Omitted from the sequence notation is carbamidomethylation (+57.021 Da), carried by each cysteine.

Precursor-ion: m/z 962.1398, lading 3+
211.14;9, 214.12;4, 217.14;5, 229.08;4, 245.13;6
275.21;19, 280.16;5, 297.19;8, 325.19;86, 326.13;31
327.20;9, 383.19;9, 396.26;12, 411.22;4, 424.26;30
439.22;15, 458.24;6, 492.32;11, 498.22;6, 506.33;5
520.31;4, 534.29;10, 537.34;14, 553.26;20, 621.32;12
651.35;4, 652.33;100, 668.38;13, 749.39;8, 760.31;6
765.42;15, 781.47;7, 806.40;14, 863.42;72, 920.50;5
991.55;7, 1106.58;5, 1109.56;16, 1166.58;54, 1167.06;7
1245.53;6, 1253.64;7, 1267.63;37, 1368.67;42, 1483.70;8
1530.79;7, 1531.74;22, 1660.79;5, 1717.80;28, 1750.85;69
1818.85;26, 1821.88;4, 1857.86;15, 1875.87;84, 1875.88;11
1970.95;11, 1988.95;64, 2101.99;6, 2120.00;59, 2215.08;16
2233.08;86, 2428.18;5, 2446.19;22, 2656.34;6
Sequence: [Acetyl]-GEPLNVLMIGTGEYTTGFVGGGASGSDKK
Confidence: secure
Mods: acetylation on the N-terminus
Elemental formula: C125H198N32O44S
Matched intensity: 83%
Protein: Gfo/Idh/MocA-like oxidoreductase N-terminal domain-containing protein (BJF96_g6071, A0A2J8C1F0)
Protein's organism: Verticillium dahliae
Peak labels: 211.14 [internal-PL] | 214.12 [internal-NV] | 217.14 [internal-LM-CO] | 229.08 [b2] | 245.13 [internal-LM] | 275.21 [y2] | 325.19 [internal-PLN] | 326.13 [b3] | 327.20 [internal-LNV] | 411.22 [a4] | 424.26 [internal-PLNV] | 439.22 [b4] | 458.24 [internal-NVLM] | 534.29 [y5] | 537.34 [internal-PLNVL] | 553.26 [b5] | 621.32 [y6] | 652.33 [b6] | 668.38 [internal-PLNVLM] | 765.42 [b7] | 806.40 [y9] | 863.42 [y10] | 1109.56 [y12] | 1166.58 [y13] | 1267.63 [y14] | 1368.67 [y15] | 1531.74 [y16] | 1660.79 [y17] | 1717.80 [y18] | 1818.85 [y19] | 1857.86 [y20-H2O] | 1875.87 [y20] | 1970.95 [y21-H2O] | 1988.95 [y21] | 2101.99 [y22-H2O] | 2120.00 [y22] | 2215.08 [y23-H2O] | 2233.08 [y23] | 2428.18 [y25-H2O] | 2446.19 [y25] | 2656.34 [y27]

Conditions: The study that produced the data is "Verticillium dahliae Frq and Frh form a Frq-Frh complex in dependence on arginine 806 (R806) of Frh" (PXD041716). The analysed material came from Verticillium dahliae JR2. Recorded for this sample: strain: JR2; material: mycelium; medium: simulated xylem medium; time: 2 days; extract: GFP pull-down eluate. For digestion, trypsin was used. Data were collected on Q Exactive HF. Fragments with a clear isotope pattern were recalculated as singly charged ions.